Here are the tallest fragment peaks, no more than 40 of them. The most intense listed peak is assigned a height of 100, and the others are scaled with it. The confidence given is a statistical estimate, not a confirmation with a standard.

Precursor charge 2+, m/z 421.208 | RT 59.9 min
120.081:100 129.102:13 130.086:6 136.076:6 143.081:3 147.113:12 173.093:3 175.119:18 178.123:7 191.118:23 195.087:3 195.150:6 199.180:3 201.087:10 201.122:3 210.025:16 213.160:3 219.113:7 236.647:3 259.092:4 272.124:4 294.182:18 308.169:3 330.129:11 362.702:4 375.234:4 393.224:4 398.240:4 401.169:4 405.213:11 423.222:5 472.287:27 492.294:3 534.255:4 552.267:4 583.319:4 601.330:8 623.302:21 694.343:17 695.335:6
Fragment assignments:
immonium F 120.081
a2 191.118
y5 623.302
y2 294.182
y6 694.343
y1-H2O 129.102
y1 147.113
int(AEE) 330.129
y3-H2O 405.213
int(AE) 201.087
b2 219.113
y1-NH3 130.086
y3 423.222
int(EE) 259.092
y4 552.267
int(AAEE) 401.169
int(AAE) 272.124
y4-H2O 534.255
int(AA) 143.081
int(AE-CO) 173.093
Candidates, best first:
* FAAEEFK (almost certain, 99%)
PTMs: none
Calculated monoisotopic mass: 840.4018 Da
Share of listed intensity explained: 68%
Bonds covered: 6 of 6
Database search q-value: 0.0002
From protein: Ubiquitin-fold modifier 1 (UFM1, P61960)
Position in protein: 35-41
Protein's organism: Homo sapiens
Measured neutral mass: 840.401 Da
Order not shown by the fragments: none

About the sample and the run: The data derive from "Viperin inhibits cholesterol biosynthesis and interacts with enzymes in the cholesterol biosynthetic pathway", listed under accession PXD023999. The analysed material came from Homo sapiens. Cleavage enzyme: trypsin. MS2 spectra: HCD, acquired on Orbitrap Fusion.